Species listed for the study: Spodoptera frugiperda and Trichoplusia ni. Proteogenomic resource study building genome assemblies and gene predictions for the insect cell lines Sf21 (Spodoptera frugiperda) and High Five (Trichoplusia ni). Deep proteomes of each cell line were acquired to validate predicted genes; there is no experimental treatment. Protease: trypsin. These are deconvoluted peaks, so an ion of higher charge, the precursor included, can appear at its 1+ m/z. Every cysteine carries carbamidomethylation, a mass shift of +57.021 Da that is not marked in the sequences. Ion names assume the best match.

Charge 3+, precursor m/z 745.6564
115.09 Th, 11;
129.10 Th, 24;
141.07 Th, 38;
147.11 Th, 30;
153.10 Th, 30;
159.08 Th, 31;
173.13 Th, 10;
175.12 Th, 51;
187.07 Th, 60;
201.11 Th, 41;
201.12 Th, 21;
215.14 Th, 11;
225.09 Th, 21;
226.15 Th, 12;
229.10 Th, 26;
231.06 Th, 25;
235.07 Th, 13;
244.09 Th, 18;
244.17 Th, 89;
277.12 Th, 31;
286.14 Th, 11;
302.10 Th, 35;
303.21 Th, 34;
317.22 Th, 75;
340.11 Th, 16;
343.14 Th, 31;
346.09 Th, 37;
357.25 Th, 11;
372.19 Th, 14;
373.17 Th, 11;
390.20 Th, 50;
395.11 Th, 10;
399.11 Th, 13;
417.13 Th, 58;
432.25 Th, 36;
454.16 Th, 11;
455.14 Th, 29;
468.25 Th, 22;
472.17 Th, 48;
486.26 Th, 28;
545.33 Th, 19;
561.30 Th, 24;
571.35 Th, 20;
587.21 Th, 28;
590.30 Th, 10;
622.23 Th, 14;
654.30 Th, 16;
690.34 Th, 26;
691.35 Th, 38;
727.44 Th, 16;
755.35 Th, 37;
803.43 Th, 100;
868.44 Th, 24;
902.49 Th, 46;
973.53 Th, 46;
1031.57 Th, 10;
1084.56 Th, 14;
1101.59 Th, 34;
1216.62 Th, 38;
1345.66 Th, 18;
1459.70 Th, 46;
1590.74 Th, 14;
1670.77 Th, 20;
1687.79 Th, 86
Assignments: 175.12 = y_1 +R | 303.21 = y_2 +K | 561.30 = y_4 +EE | 690.34 = y_5 +E | 803.43 = y_6 +L | 902.49 = y_7 +V | 973.53 = y_8 +A | 1101.59 = y_9 +Q | 1216.62 = y_10 +D | 1345.66 = y_11 +E | 1459.70 = y_12 +N | 1590.74 = y_13 +M | 1687.79 = y_14 +P | 187.07 = b_2 +AD | 302.10 = b_3 +D | 417.13 = b_4 +D | 1084.56 = y_9-17 | 1670.77 = y_14-17 | 399.11 = b_4-18 | 159.08 = a_2 | 201.11 = MP-28 internal | 229.10 = MP internal | 231.06 = DD internal | 244.09 = NE internal | 343.14 = PMN internal | 346.09 = DDD internal | 587.21 = PMNED internal
Best hit: ADDDMPMNEDQAVLEEEKR 99%
Modified residues: none
Explained intensity: 52%
Cleavages seen: 16 of 18
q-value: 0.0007